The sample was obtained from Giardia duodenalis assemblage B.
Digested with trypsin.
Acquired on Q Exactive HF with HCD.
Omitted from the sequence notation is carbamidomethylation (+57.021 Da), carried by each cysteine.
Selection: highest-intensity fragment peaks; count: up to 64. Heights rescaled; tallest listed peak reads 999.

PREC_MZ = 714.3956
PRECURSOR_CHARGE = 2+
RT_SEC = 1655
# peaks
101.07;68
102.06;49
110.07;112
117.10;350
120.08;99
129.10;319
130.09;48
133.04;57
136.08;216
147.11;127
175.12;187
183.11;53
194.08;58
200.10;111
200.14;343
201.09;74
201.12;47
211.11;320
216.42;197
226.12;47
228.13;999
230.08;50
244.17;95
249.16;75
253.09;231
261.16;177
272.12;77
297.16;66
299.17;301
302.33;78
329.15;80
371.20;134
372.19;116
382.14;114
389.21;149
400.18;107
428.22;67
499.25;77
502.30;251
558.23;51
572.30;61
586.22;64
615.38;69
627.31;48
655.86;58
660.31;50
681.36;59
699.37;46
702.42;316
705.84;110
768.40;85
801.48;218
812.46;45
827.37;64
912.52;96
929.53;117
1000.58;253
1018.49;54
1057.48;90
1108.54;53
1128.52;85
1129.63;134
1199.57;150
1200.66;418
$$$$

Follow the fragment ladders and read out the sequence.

The neutral mass of the precursor (m/z 714.3956, 2+) is 1426.777 Da.

y series read C-terminus first; origin at water plus a proton (19.018):
y1 147.11: +128.09 = K
y2 261.16: +114.05 = N
y3 389.21: +128.05 = Q
y4 502.30: +113.09 = L/I
y5 615.38: +113.08 = L/I
y6 702.42: +87.04 = S
y7 801.48: +99.06 = V
y8 929.53: +128.05 = Q
y9 1000.58: +71.05 = A
y10 1129.63: +129.05 = E
y11 1200.66: +71.03 = A
Taking the last y ion from MH+ leaves 227.12 = maybe A + R, or L/I + N, or Q + V; order not shown

b series read N-terminus first; origin at a proton (1.007):
b2 228.13: +227.12 = maybe A + R, or L/I + N, or Q + V; order not shown
b3 299.17: +71.04 = A
b4 428.22: +129.05 = E
b5 499.25: +71.03 = A
b6 627.31: +128.06 = Q

Together the steps give [227.12 Da]AEAQVSLLQNK, with each open stretch written as its mass. Read L as L or I.

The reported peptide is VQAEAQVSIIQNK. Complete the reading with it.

227.12: VQ, 227.127 by calculation
Whole peptide: calculated 1426.778 Da, measured 1426.777.

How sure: confident, 99%
Marked peaks:
147.11: y1
261.16: y2
389.21: y3
502.30: y4
615.38: y5
702.42: y6
801.48: y7
929.53: y8
1000.58: y9
1129.63: y10
1200.66: y11
228.13: b2
299.17: b3
428.22: b4
499.25: b5
627.31: b6
129.10: y1-H2O
130.09: y1-NH3
371.20: y3-H2O
372.19: y3-NH3
912.52: y8-NH3
655.86: y12-H2O^2
211.11: b2-NH3
200.14: a2
183.11: int(SI-H2O)
200.10: int(QA)
201.09: int(AE)
201.12: int(SI)
272.12: int(AEA)
329.15: int(QAE)
101.07: Imm-Q
102.06: Imm-E